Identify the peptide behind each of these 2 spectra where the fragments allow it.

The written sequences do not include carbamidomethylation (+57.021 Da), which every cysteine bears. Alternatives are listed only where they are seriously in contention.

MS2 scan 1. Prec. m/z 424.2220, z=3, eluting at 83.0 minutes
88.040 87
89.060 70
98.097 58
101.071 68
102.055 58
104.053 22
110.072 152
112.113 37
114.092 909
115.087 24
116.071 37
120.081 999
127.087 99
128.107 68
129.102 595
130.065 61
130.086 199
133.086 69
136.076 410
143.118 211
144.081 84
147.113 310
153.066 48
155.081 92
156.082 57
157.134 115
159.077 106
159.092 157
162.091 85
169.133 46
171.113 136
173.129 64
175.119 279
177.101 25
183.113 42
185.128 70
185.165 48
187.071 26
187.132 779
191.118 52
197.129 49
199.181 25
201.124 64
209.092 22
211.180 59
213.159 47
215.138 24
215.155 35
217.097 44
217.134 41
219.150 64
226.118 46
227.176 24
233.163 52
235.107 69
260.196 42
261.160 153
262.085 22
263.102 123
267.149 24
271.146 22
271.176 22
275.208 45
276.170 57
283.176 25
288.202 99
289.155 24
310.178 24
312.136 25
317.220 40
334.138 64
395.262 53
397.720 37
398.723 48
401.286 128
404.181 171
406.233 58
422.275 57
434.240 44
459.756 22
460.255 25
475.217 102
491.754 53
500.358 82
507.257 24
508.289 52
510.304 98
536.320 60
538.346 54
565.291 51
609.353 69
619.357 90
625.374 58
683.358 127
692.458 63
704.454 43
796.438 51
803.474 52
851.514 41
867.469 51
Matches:
- [Acetyl]-VFDAIM[Oxidation]NFKK (good)
PTMs: acetylation on the N-terminus and oxidation on M6 | Matched intensity: 44% | From protein: Elongation factor 2 (EEF2, P13639)
Ion assignments: 88.040 (immonium D), 104.053 (immonium M), 114.092 (a1), 120.081 (immonium F), 129.102 (y1-H2O), 130.086 (y1-NH3), 147.113 (y1), 261.160 (a2), 271.146 (b2-H2O), 275.208 (y2), 289.155 (b2), 334.138 (int(FDA)), 398.723 (y6^2+), 404.181 (b3), 422.275 (y3), 434.240 (y7^2+), 459.756 (y8-CH4SO^2+), 460.255 (y8-CH4SO^2+ isotope), 475.217 (b4), 491.754 (y8^2+), 536.320 (y4), 565.291 (y9^2+), 619.357 (y5-CH4SO), 683.358 (y5), 796.438 (y6), 803.474 (y7-CH4SO), 867.469 (y7)

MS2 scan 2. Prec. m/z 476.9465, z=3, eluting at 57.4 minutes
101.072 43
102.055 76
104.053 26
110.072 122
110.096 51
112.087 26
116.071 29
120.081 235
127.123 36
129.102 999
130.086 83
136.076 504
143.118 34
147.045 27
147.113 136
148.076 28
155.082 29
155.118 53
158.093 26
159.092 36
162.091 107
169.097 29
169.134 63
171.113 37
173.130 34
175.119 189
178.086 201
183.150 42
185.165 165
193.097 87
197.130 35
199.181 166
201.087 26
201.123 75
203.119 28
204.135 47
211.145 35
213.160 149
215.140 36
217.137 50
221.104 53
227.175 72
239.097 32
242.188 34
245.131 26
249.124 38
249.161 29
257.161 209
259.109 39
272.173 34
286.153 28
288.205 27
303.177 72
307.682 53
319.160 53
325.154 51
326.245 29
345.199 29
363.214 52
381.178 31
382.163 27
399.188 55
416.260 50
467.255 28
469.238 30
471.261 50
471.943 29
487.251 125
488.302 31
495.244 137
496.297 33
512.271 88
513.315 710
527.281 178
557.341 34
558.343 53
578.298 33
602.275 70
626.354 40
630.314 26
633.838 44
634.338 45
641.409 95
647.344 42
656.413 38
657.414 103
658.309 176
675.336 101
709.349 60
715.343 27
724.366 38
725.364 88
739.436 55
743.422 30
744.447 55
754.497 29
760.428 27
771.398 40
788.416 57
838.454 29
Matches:
- [Delta:H(2)C(2)]-KEDLYLKPIQR (tentative)
Ion assignments: 101.072 (immonium Q), 102.055 (immonium E), 112.087 (immonium R-NH3), 127.123 (a1), 136.076 (immonium Y), 155.118 (b1), 158.093 (y1-NH3), 175.119 (y1), 257.161 (y4^2+), 286.153 (y2-NH3), 303.177 (y2), 381.178 (b3-H2O), 382.163 (b3-NH3), 399.188 (b3), 416.260 (y3), 495.244 (b4-NH3), 512.271 (b4), 513.315 (y4), 641.409 (y5), 647.344 (a5), 658.309 (b5-NH3), 675.336 (b5), 754.497 (y6), 760.428 (a6), 771.398 (b6-NH3), 788.416 (b6)

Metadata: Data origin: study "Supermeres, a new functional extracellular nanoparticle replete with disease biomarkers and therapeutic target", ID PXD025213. The sample analysed here came from Homo sapiens. Extracellular nanoparticles (small extracellular vesicles, non-vesicular fractions, exomeres and supermeres) were isolated from DiFi colorectal cancer cells by sequential ultracentrifugation and iodixanol gradients. Their proteomes were compared by LC-MS/MS to define the protein content of supermeres. Digestion protease: trypsin. Fragmentation was carried out by HCD, with Q Exactive Plus as the instrument.